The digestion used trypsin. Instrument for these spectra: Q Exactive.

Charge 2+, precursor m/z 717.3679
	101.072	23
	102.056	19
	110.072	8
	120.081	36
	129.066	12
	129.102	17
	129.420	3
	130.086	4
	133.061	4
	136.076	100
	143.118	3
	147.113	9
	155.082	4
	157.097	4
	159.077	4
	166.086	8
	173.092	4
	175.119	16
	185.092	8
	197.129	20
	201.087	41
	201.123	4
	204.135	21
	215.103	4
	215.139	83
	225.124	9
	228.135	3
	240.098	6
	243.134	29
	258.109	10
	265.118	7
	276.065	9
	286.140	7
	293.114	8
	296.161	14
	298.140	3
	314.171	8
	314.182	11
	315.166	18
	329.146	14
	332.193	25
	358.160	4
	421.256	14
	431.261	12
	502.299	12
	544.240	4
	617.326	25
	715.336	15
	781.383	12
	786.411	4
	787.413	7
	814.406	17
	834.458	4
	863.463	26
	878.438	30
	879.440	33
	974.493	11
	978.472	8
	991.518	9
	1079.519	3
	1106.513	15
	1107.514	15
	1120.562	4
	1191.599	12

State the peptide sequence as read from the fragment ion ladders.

For precursor m/z 717.3679 and charge 2+: neutral mass 1432.721 Da.

Series: y; read from: C-terminus; start: water plus a proton (19.018):
y1 147.113: +128.095 = K
y2 204.135: +57.022 = G
y3 332.193: +128.058 = Q
y4 431.261: +99.068 = V
y5 502.299: +71.038 = A
y6 617.326: +115.027 = D
y8 863.463: +246.137 = a gap consistent with F + V
y9 991.518: +128.055 = Q
y10 1120.562: +129.044 = E
y11 1191.599: +71.037 = A
How far from the last y ion to MH+? 242.13 = a gap consistent with E + L/I, or K + N

b series read N-terminus first; origin at a proton (1.007):
b2 243.134: +242.127 = a gap consistent with E + L/I, or K + N
b3 314.171: +71.037 = A

Together the steps give [gap 242.127]AEQ[gap 246.137]DAVQGK, with each open stretch written as its mass.

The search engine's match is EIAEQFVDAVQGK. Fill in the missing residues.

- EI: calculated 242.127, observed 242.127
- FV: calculated 246.137, observed 246.137
The peptide's calculated mass is 1432.720 Da.

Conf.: confident, 99%
Peak assignments:
101.07 → immonium Q
102.06 → a1+
120.08 → immonium F
129.10 → y1-H2O+
130.09 → y1-NH3+
147.11 → y1+
173.09 → AE-CO internal
201.09 → AE internal
204.14 → y2+
215.10 → VD internal
215.14 → a2+
225.12 → b2-H2O+
228.14 → VQ internal
240.10 → EQ-H2O internal
243.13 → b2+
258.11 → EQ internal
286.14 → VDA internal
296.16 → b3-H2O+
314.17 → b3+
314.18 → y3-H2O+
315.17 → y3-NH3+
329.15 → AEQ internal
332.19 → y3+
431.26 → y4+
502.30 → y5+
617.33 → y6+
863.46 → y8+
974.49 → y9-NH3+
991.52 → y9+
1120.56 → y10+
1191.60 → y11+